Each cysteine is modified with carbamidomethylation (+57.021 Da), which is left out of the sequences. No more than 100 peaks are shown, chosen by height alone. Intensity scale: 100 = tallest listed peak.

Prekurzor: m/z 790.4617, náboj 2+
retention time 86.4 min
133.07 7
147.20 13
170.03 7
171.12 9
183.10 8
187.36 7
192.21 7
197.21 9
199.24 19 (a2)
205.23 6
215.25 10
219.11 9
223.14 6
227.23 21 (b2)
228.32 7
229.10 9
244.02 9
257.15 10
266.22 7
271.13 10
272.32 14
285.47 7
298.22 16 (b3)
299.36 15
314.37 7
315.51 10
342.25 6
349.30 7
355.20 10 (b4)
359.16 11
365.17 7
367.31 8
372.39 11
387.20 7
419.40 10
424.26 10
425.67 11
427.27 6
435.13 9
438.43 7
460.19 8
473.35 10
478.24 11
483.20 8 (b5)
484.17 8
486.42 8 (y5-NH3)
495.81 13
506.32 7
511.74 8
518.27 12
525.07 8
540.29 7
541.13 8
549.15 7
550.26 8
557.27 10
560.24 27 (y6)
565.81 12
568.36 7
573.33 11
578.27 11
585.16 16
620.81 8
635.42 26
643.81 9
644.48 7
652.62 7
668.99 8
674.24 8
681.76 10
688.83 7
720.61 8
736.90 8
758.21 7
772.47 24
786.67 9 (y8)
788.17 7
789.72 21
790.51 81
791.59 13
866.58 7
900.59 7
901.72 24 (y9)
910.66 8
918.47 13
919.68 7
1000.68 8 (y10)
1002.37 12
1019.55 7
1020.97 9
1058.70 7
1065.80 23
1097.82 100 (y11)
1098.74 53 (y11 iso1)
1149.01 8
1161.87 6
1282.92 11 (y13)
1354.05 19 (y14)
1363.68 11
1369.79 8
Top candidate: LLAGQPVDLLGSAAVR (secure, 99%)
Elemental formula: C70H122N20O21
Cleavages seen: 8 of 15
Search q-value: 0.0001
Protein match: Phosphatidylserine decarboxylase (DR_1574, Q9RU22)
Species: Deinococcus radiodurans

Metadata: Enzyme: trypsin. Fragmented by HCD. Fragment tolerance: 0.5 m/z.